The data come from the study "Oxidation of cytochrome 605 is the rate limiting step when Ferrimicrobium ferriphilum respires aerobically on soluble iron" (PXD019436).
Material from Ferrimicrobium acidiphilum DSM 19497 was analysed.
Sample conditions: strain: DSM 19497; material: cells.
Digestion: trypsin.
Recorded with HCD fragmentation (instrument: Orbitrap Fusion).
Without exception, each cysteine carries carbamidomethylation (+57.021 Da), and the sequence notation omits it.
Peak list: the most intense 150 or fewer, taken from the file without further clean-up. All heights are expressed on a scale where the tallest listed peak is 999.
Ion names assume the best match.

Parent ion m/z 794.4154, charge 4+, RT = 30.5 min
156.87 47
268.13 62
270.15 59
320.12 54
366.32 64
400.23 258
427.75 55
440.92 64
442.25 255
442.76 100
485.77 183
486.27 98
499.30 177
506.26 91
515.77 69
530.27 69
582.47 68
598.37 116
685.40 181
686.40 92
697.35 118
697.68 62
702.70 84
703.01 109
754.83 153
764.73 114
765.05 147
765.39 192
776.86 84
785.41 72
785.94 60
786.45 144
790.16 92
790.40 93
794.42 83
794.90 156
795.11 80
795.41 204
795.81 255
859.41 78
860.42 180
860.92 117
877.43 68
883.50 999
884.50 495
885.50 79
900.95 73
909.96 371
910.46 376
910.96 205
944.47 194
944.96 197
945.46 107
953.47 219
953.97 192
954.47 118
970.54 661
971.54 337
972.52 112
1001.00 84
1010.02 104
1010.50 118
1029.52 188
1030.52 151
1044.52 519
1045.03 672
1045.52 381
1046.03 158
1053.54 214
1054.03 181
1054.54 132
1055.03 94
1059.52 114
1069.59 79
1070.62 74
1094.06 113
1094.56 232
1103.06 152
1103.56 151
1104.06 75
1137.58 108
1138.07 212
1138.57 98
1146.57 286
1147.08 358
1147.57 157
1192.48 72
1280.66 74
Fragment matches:
  400.23 y4
  499.30 y5
  598.37 y6
  685.40 y7
  786.45 y8
  883.50 y9
  442.25 y9(2+)
  970.54 y10
  485.77 y10(2+)
  1069.59 y11
  1029.52 b11
  860.42 b19(2+)
  909.96 b20(2+)
  953.47 b21(2+)
  1010.02 b22(2+)
  1053.54 b23(2+)
  702.70 b23(3+)
  1103.06 b24(2+)
  1146.57 b25(2+)
  764.73 b25(3+)
  972.52 y21-H2O(2+)
  506.26 b11-H2O(2+)
  900.95 b20-H2O(2+)
  944.47 b21-H2O(2+)
  1001.00 b22-H2O(2+)
  1044.52 b23-H2O(2+)
  1094.06 b24-H2O(2+)
  1094.56 b24-NH3(2+)
  1137.58 b25-H2O(2+)
  1138.07 b25-NH3(2+)
  790.16 precursor-NH3(4+)
  794.42 precursor(4+)
  442.76 y9(2+)+i
  486.27 y10(2+)+i
  686.40 y7+i
  860.92 b19(2+)+i
  884.50 y9+i
  910.46 b20(2+)+i
  910.96 b20(2+)+2i
  944.96 b21-H2O(2+)+i
  945.46 b21-H2O(2+)+2i
  953.97 b21(2+)+i
  954.47 b21(2+)+2i
  971.54 y10+i
  1030.52 b11+i
  1045.03 b23-H2O(2+)+i
  1045.52 b23-H2O(2+)+2i
  1046.03 b23-H2O(2+)+3i
  1054.03 b23(2+)+i
  1054.54 b23(2+)+2i
  1103.56 b24(2+)+i
  1104.06 b24(2+)+2i
  1138.57 b25-NH3(2+)+i
  1147.08 b25(2+)+i
Matches: {"GTAAN[Deamidated]KEGISVPSGHSGPAVSLSVSPTSVVPGAR": "75%", "other": "25%"}